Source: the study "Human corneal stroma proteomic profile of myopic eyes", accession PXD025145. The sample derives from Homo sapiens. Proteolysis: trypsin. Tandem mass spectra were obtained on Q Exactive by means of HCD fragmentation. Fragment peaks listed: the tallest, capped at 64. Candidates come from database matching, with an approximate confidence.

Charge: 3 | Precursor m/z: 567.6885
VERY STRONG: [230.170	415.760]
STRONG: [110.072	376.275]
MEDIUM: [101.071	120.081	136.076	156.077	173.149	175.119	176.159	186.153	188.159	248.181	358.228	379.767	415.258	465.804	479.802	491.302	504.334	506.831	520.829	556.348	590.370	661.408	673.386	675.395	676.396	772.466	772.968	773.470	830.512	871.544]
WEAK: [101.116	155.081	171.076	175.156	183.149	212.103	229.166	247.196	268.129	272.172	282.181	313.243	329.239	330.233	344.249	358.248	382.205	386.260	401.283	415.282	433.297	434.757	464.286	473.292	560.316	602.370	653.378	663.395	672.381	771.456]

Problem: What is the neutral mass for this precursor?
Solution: Taking the proton mass 1.00728 off the m/z and then multiplying by 3 gives 1700.044 Da.

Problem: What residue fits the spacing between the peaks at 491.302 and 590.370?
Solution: The gap comes to 99.068. The residue that fits is valine (V), residue mass 99.068.

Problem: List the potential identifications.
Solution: [TMT6plex]-QK[TMT6plex]DPLAVDK[TMT6plex]
Assignment confidence: secure

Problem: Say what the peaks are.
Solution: imm Q (101.071); cleaved tag (230.170); int. PLA (282.181); a1 (330.233); b1 (358.228); b2^2 (358.248); y1 (376.275); b3^2 (415.760); b4^2 (464.286); y2-H2O (473.292); y2 (491.302); b5^2 (520.829); b6^2 (556.348); y3 (590.370); y4 (661.408); b8^2 (663.395); b3 (830.512); y6 (871.544)

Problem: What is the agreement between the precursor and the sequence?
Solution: The calculated m/z is 567.6886, so the error is -0.3 ppm.

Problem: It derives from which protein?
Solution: Protein S100-A10 (S100A10, P60903), residues 46 to 54.

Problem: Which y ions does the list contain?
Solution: y1, y2, y3, y4 and y6.

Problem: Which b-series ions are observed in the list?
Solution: b1, b2, b3, b4, b5, b6 and b8.